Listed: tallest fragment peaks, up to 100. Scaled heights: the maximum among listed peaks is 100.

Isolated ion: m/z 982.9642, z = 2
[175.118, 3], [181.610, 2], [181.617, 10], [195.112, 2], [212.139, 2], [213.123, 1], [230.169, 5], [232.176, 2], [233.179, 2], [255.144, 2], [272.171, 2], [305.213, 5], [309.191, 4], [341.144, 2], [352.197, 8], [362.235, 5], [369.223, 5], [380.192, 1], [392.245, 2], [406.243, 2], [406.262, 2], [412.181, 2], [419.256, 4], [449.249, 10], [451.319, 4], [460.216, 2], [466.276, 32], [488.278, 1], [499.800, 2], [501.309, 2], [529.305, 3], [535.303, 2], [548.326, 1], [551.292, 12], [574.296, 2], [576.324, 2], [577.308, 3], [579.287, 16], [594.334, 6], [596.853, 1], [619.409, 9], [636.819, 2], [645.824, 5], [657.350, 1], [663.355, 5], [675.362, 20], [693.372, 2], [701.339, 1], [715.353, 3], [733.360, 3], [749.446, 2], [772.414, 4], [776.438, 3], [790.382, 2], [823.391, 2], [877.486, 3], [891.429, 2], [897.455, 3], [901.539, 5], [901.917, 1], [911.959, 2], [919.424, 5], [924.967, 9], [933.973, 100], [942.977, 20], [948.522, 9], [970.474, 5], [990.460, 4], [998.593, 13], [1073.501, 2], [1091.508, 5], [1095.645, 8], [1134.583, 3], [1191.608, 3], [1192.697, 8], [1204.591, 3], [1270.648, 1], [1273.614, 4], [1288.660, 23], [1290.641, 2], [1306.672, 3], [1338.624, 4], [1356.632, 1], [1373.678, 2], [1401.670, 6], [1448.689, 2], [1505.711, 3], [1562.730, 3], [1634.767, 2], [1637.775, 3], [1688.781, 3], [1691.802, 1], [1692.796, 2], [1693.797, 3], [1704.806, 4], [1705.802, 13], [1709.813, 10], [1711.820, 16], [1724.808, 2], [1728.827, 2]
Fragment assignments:
y1	175.12
internal PP	195.11
y2-NH3	255.14
y2	272.17
tag ion	305.21
internal PGGE	341.14
y3-NH3	352.20
b1	362.24
y3	369.22
internal PGGEA	412.18
b2	419.26
y4-NH3	449.25
y4	466.28
a3	551.29
y5-NH3	577.31
b3	579.29
y5	594.33
y6-H3PO4	663.36
b5-H2O	715.35
b5	733.36
y7-H3PO4	776.44
b6	790.38
y8-H3PO4	877.49
a7	891.43
b7	919.42
precursor-H3PO4²⁺	933.97
y9-H3PO4	948.52
b8	990.46
b9-H2O	1073.50
b9	1091.51
y11-H3PO4	1134.58
y12-H3PO4	1191.61
b10	1204.59
b11-H3PO4	1273.61
y13-H3PO4	1288.66
b12-H3PO4	1401.67
y14-H3PO4	1448.69
y15-H3PO4	1505.71
Top hit: [TMTpro]-GGC[Carbamidomethyl]PGGEATLS[Phospho]QPPPR (0.99)
Modifications: a TMTpro tag on the N-terminus, carbamidomethylation on C3 and phosphorylation on S11
Elemental formula: C73[13C]7H131N22[15N]2O29PS
Error: -0.5 ppm
Backbone bonds with an ion: 14 of 15
Protein match: Transcription factor BTF3 (BTF3, P20290)
Species: Homo sapiens
Precursor neutral mass: 1963.914 Da
Residues the ladder does not order: P4-G5

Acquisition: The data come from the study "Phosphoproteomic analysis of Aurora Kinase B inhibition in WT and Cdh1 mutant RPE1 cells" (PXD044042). The sample was taken from Homo sapiens. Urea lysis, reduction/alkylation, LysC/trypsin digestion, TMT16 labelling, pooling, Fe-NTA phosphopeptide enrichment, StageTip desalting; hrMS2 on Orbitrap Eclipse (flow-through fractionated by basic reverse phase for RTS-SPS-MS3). The sample: strain: RPE1; material: cells; tmt mix: wild type and Cdh1 mutant, barasertib and untreated. Proteins were digested with trypsin. Fragment spectra were generated by HCD and measured on Orbitrap Eclipse.